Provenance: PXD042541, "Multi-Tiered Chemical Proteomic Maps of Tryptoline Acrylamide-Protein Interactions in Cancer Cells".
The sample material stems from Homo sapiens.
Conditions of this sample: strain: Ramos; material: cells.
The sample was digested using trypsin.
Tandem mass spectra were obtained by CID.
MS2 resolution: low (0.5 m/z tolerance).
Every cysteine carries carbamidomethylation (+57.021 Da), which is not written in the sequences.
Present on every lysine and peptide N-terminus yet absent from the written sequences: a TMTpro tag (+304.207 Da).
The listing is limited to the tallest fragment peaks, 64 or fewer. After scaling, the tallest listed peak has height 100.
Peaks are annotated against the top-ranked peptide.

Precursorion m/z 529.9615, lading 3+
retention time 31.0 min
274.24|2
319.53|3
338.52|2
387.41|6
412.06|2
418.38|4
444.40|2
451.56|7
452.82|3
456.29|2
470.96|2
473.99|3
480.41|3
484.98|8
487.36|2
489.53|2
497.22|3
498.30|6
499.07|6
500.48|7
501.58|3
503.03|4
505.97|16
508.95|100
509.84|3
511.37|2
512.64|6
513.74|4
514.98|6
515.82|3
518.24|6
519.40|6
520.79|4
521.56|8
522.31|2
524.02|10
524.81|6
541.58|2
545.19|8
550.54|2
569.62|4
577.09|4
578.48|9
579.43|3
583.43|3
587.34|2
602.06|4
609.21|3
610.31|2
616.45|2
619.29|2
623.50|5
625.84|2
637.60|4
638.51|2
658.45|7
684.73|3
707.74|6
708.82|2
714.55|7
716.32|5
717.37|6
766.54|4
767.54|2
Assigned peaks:
- y3, 387.41
- y4, 500.48
- y5, 637.60
- y6, 766.54
- y8 2+, 505.97
- b1, 418.38
- b2, 578.48
- p-H2O 3+, 524.02
- y4 iso1, 501.58
- b2 iso1, 579.43
- y5 iso1, 638.51
- y6 iso1, 767.54
Possible sequences:
1. ICPM[+15.9949]EHILVR (secure)
Molecular formula: C63[13C]7H119N17[15N]2O18S2
Precursor error: +1.8 ppm
Protein match: Condensin-2 complex subunit G2 (NCAPG2, Q86XI2)
Position in protein: 497-506
Organism: Homo sapiens